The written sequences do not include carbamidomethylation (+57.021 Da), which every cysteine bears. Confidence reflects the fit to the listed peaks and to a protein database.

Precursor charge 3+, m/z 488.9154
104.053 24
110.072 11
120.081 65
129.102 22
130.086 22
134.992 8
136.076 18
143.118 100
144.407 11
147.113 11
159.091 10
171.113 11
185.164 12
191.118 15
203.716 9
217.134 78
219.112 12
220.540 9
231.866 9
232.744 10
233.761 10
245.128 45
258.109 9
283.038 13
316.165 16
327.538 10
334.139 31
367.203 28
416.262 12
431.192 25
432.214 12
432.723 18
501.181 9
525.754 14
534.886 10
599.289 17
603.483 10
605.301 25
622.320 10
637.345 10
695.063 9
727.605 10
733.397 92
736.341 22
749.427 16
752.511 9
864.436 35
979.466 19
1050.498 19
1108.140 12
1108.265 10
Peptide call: GIPFADMPGRFEK
How sure: confident
Mods: none; Elemental formula: C67H101N17O18S; Share of listed intensity explained: 69%; Backbone bonds with an ion: 7 of 12; Protein's organism: Sparus aurata; Measured neutral mass: 1463.724 Da; Residues the ladder does not order: G1-I2, P8-E12
Fragment ions:
147.113,y1
733.397,y6
367.203,y6(2+)
864.436,y7
432.723,y7(2+)
979.466,y8
1050.498,y9
525.754,y9(2+)
599.289,y10(2+)
432.214,y11(3+)
171.113,b2
129.102,y1-H2O
130.086,y1-NH3
143.118,a2
191.118,internal FA-CO
217.134,internal PF-CO
219.112,internal FA
245.128,internal PF
316.165,internal PFA
334.139,internal FAD
431.192,internal PFAD
104.053,Imm-M
120.081,Imm-F

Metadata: The sample originates from Sparus aurata. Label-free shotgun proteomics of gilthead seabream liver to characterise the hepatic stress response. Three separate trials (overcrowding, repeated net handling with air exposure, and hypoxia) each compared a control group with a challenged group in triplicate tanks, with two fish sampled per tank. Recorded for this sample: material: liver; trial: overcrowding; time: 54 days. Digestion of the proteins employed trypsin. Spectrometer: Q Exactive.